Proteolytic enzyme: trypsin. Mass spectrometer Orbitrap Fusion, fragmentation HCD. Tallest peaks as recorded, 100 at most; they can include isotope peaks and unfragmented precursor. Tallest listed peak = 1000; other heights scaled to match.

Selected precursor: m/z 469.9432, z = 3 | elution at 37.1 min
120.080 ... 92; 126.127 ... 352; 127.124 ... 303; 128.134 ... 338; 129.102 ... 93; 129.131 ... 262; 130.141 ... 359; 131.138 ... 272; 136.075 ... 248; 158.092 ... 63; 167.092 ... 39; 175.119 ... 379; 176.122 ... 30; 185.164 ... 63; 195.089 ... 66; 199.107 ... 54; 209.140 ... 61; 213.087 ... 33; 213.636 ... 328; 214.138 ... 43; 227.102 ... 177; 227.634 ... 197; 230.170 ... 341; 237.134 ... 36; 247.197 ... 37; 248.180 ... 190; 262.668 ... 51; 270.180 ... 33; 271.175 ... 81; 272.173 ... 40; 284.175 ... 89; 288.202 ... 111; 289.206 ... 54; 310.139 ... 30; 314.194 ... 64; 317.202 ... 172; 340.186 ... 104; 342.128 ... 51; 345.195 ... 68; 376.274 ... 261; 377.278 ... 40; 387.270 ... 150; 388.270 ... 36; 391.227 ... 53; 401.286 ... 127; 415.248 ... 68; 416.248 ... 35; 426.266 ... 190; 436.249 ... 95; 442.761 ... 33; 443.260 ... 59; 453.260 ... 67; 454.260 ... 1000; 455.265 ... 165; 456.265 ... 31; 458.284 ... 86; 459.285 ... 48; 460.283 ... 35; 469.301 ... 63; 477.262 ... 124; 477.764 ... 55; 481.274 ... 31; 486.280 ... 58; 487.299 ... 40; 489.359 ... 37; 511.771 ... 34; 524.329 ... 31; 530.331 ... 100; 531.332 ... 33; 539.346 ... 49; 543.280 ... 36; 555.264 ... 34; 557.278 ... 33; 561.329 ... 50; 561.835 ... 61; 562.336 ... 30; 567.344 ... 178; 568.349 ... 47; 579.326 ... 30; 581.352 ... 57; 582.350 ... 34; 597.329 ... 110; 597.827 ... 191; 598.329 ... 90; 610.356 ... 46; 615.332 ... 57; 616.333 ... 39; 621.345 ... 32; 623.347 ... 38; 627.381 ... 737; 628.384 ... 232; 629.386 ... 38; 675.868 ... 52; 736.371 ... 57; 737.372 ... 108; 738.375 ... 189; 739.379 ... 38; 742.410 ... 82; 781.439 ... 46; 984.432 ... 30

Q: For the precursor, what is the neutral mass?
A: The m/z less the proton mass (1.00728), all multiplied by 3, is 1406.808 Da.

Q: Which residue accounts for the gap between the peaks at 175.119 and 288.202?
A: The separation is 113.083, consistent with leucine or isoleucine (L/I) at residue mass 113.084.

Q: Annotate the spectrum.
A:
ion	m/z
reporter ion	126.13
reporter ion	127.12
reporter ion	128.13
reporter ion	129.13
reporter ion	130.14
reporter ion	131.14
y1-17	158.09
y1	175.12
y1 13C	176.12
int PE-28	199.11
int DP	213.09
int PE	227.10
b2^2	227.63
cleaved tag	230.17
y2-17	271.18
b3^2	284.18
y2	288.20
y5^2	314.19
b1	317.20
int PEI	340.19
int DPE	342.13
b5^2	391.23
y3	401.29
a2	426.27
b2-18	436.25
b2	454.26
b2 13C	455.27
b2 13C2	456.27
y4	530.33
y4 13C	531.33
a3	539.35
b3	567.34
b3 13C	568.35
y5-17	610.36
y5	627.38
y5 13C	628.38
y5 13C2	629.39
y6	742.41
b5	781.44

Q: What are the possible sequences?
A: (tmt)-SHLVDPEILR
Conf.: 0.99

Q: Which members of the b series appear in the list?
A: b1, b2, b3 and b5.

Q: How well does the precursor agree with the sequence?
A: That is an error of -0.5 ppm, since the calculated m/z is 469.9434.